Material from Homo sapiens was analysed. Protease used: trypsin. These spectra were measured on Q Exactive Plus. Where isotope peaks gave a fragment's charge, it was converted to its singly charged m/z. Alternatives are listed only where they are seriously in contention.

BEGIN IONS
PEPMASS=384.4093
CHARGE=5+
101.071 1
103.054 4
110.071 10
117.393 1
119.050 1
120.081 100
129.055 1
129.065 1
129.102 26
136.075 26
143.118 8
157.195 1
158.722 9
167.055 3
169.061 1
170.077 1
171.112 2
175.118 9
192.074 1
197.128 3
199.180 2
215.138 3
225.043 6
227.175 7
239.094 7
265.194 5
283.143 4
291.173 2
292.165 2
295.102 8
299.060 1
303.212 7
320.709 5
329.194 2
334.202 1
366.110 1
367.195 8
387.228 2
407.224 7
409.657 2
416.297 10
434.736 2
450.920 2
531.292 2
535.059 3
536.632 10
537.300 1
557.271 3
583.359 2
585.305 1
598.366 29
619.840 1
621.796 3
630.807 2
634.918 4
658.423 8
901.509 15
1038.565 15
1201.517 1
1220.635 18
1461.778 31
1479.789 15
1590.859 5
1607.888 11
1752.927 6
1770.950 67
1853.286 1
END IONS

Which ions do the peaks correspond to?
* 101.071 = imm. Q
* 110.071 = imm. H
* 120.081 = imm. F
* 129.065 = internal GA
* 136.075 = imm. Y
* 175.118 = y1
* 199.180 = internal LL-28
* 227.175 = internal LL
* 265.194 = y4^2
* 283.143 = a2
* 292.165 = internal YK
* 303.212 = y2
* 320.709 = y5-18^2
* 387.228 = y6^2
* 416.297 = y3
* 450.920 = y12^3
* 536.632 = y14^3
* 621.796 = b11-18^2
* 630.807 = b11^2
* 658.423 = y5
* 901.509 = y8
* 1038.565 = y9
* 1220.635 = y11-17
* 1461.778 = y13-18
* 1479.789 = y13
* 1590.859 = y14-17
* 1607.888 = y14
* 1752.927 = y15-18
* 1770.950 = y15

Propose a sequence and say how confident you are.
FYKELQAHGADELLKR
Estimated confidence: 99%
Other candidates: none

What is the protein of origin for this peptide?
Actin-related protein 2/3 complex subunit 2 (ARPC2, O15144), residues 63 to 78.

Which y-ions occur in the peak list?
y1, y2, y3, y4, y5, y6, y8, y9, y12, y13, y14 and y15.

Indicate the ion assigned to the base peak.
The annotation at m/z 120.081 is imm. F, which stands for the immonium ion of phenylalanine.